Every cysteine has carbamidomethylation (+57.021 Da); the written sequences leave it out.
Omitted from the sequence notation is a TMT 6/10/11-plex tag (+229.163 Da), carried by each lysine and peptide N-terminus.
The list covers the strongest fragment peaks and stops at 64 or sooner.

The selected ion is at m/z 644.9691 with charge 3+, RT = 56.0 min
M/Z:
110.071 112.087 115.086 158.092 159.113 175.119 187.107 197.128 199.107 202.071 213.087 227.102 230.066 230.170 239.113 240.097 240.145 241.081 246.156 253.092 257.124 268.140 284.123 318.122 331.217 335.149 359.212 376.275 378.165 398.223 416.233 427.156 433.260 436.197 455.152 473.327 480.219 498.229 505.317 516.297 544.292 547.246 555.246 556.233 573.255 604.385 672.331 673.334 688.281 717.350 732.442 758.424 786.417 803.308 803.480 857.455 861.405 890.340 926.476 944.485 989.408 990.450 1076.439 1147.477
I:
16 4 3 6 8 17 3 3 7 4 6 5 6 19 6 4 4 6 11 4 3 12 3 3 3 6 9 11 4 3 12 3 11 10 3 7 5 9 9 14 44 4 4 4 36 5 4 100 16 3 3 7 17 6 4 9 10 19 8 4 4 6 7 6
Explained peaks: 175.119 y1; 335.149 y2; 436.197 y3; 573.255 y4; 688.281 y5; 803.308 y6; 890.340 y7; 989.408 y8; 1076.439 y9; 1147.477 y10; 359.212 b1; 416.233 b2; 544.292 b3; 673.334 b4; 786.417 b5; 857.455 b6; 944.485 b7; 158.092 y1-NH3; 318.122 y2-NH3; 555.246 y4-H2O; 556.233 y4-NH3; 398.223 b2-H2O; 926.476 b7-H2O; 331.217 a1; 516.297 a3; 758.424 a5; 159.113 SV-CO internal; 187.107 SV internal; 239.113 HT internal; 253.092 DH internal; 455.152 SDDH internal; 110.071 Imm-H; 112.087 Imm-R-NH3; 230.170 whole tag
Peptide call: EGQEIASVSDDHTCR
P(correct): 99%
Molecular formula: C74[13C]4H126N23[15N]O31S | Calculated mass: 1931.8846 Da | Bond coverage: 14 of 14 | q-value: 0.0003 | Protein: Nucleoporin Nup37 (NUP37, Q8NFH4) | Protein positions: 136-150 | Organism: Homo sapiens | Neutral mass: 1931.885 Da | Stretches of unproven order: none

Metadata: Organism of origin: Homo sapiens. The sample: strain: KKU-213; material: biliary tract cancer cells; extract: whole proteome. Cleavage enzyme: trypsin. The instrument was Q Exactive.